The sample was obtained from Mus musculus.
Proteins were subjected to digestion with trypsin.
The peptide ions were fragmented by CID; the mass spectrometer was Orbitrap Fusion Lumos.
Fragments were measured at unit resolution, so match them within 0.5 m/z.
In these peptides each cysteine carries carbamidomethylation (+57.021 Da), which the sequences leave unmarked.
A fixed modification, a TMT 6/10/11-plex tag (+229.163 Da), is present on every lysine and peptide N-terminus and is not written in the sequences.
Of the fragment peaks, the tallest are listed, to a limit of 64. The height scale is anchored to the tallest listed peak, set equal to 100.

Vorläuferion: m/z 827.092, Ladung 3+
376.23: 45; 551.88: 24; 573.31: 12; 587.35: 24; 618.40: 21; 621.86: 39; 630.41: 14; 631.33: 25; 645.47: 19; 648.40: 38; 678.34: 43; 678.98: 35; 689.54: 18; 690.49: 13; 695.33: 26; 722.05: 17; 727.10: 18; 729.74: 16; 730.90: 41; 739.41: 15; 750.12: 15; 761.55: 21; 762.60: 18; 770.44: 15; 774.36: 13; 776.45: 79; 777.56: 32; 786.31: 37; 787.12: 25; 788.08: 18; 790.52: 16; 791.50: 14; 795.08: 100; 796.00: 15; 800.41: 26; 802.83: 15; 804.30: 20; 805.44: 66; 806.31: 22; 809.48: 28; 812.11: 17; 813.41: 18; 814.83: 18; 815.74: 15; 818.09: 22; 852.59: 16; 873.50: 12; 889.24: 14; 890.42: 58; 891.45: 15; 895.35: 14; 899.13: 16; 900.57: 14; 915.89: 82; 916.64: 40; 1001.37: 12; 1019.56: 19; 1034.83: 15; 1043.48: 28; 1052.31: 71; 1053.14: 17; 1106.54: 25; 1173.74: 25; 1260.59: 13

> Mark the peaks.
376.23 [y1+ +K] | 776.45 [y5+] | 890.42 [y6+ +N] | 1019.56 [y7+ +E] | 1106.54 [y8+ +S] | 689.54 [y11++ +ASL] | 805.44 [b5+] | 1173.74 [b9+] | 587.35 [b9++] | 1260.59 [b10+ +S] | 730.90 [b12++ +LS] | 852.59 [b14++ +EN] | 1052.31 [b18++] | 621.86 [b10-H2O++] | 678.34 [b11-H2O++] | 722.05 [b12-H2O++] | 786.31 [b13-H2O++] | 1043.48 [b18-H2O++] | 777.56 [y5+ 13C] | 806.31 [b5+ 13C] | 891.45 [y6+ 13C]

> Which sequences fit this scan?
AEDFLPEAASLSENPESSK, almost certain

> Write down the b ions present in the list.
b5, b9, b10, b12, b14 and b18.

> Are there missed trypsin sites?
Missed cleavages: none.

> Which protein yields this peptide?
Bridge-like lipid transfer protein family member 3B (Bltp3b, A2RSJ4), residues 1048 to 1066.